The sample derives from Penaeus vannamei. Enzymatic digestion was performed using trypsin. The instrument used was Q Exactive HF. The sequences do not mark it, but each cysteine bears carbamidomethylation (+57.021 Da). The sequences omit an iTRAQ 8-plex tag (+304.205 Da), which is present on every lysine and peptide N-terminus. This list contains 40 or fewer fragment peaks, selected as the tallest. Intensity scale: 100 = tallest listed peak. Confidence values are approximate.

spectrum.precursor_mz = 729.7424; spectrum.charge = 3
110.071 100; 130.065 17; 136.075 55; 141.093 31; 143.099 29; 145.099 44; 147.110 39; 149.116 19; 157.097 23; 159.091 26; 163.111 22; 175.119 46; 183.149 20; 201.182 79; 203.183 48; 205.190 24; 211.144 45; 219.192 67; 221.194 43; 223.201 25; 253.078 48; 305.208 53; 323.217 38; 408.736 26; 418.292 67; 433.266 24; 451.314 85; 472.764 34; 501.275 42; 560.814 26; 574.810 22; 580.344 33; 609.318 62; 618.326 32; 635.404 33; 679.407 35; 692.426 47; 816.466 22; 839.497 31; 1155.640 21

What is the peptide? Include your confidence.
1. QFVHQGFSIFGPSK	very strong

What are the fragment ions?
imm. H: 110.071
y1: 451.314
b8-H2O^2: 609.318
y4: 692.426
b6^2: 501.275
b3: 679.407
b5^2: 472.764
b2: 580.344
y3: 635.404
b8^2: 618.326
y5: 839.497
b4^2: 408.736
b1: 433.266
b7^2: 574.810
b4: 816.466

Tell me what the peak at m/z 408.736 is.
Ion: b4^2. m/z: 408.736. Corresponds to the first 4 residues (QFVH), charge 2+.

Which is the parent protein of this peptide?
Uncharacterized protein (C7M84_001922, A0A423TSC7), residues 81 to 94; number of other genes with the same peptide: 1.